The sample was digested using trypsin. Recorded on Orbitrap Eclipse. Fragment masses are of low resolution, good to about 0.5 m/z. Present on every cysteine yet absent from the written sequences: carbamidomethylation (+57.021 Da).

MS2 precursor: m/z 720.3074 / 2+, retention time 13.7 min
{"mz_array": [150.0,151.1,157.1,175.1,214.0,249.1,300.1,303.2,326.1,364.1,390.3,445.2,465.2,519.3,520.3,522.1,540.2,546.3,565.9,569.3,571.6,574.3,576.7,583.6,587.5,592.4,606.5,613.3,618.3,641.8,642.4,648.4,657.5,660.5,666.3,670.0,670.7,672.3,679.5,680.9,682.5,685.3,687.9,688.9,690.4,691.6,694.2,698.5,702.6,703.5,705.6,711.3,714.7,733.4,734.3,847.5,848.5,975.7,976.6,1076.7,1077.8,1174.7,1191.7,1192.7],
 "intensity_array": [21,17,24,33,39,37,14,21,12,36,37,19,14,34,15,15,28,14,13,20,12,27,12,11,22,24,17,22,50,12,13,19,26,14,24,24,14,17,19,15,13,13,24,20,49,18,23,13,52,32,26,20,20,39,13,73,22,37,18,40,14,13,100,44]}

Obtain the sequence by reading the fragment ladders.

Neutral precursor mass: 1438.600 Da, from m/z 720.3074 at charge 2+.

Take water plus a proton (19.018) as the start and read the y series from the C-terminus:
y1 175.1: +156.1 = R
y? 303.2: +128.1 = possibly K/Q, or A + G
y? 390.3: +87.1 = S
y? 519.3: +129.0 = E
y? 618.3: +99.0 = V
y? 733.4: +115.1 = D
y? 847.5: +114.1 = N
y? 975.7: +128.2 = K/Q
y? 1076.7: +101.0 = T
y? 1191.7: +115.0 = D
Mass difference, last y ion to MH+: 247.9 = possibly F + T, or M(+15.99) + T

From the N-terminus, the b series, with one proton (1.007) as its origin:
b2 249.1: +248.1 = possibly F + T, or M(+15.99) + T
b3 364.1: +115.0 = D
b4 465.2: +101.1 = T

Sequence with mass gaps: [248.1 Da]DT(K/Q)NDVES[128.1 Da]R.

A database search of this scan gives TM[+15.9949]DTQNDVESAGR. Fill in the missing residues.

- TM[+15.9949]: calculated 248.083, observed 248.1
- AG: calculated 128.059, observed 128.1
The peptide's calculated mass is 1438.599 Da.

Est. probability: 99%
Assignments:
y11	1191.7
y8	847.5
y6	618.3
y11 13C	1192.7
y10	1076.7
y7	733.4
y9	975.7
b2	249.1
y4	390.3
b3	364.1
y5	519.3
y1	175.1
y1-H2O	157.1
y12++	670.0
y8 13C	848.5
y3	303.2
precursor-H2O++	711.3
y9 13C	976.6
y5 13C	520.3
b4	465.2
y10 13C	1077.8
y7 13C	734.3